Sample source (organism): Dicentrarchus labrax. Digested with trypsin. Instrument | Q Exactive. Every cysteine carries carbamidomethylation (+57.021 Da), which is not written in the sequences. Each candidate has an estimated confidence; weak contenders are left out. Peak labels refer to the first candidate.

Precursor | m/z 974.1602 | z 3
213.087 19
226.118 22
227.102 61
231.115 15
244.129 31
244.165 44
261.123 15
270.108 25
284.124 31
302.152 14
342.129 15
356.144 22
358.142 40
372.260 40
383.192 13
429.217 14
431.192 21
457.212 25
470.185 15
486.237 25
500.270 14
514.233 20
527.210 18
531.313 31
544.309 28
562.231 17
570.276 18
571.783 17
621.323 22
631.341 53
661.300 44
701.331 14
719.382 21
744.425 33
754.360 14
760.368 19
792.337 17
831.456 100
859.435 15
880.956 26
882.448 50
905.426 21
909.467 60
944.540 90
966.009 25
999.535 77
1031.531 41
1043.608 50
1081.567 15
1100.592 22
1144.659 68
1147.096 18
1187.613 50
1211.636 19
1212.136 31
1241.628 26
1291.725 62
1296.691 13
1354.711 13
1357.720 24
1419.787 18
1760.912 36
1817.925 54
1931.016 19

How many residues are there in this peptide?
The peptide has 27 residues.

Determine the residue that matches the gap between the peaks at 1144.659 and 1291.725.
The gap comes to 147.066. The residue that fits is phenylalanine (F), residue mass 147.068.

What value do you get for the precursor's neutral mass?
It is 2919.459 Da, since (m/z − 1.00728) × 3 gives that value.

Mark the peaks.
y2 at 244.165, y3 at 372.260, y5 at 544.309, y6 at 631.341, y7 at 744.425, y8 at 831.456, y9 at 944.540, y10 at 1043.608, y11 at 1144.659, y12 at 1291.725, y13 at 1419.787, y16 at 1760.912, y16^2 at 880.956, y17 at 1817.925, y17^2 at 909.467, y18 at 1931.016, y18^2 at 966.009, y19^2 at 1031.531, b7 at 760.368, b8 at 859.435, int(PD) at 213.087, int(PE) at 227.102, int(MV) at 231.115, int(DK) at 244.129, int(GPD) at 270.108, int(GPE) at 284.124, int(FGP) at 302.152, int(PDE) at 342.129, int(PEM) at 358.142, int(LGPD) at 383.192, int(FGPE) at 431.192, int(PEMV) at 457.212, int(PDEQ) at 470.185, int(PEMVML) at 701.331

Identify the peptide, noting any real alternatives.
VVFGPEMVMLGPDEQFTVLSLSGDKPK
Posterior probability: 0.90

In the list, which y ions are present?
y2, y3, y5, y6, y7, y8, y9, y10, y11, y12, y13, y16, y17, y18 and y19.

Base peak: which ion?
The signal at m/z 831.456 corresponds to y8, namely the last 8 residues (SLSGDKPK), charge 1+.

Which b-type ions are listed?
b7 and b8.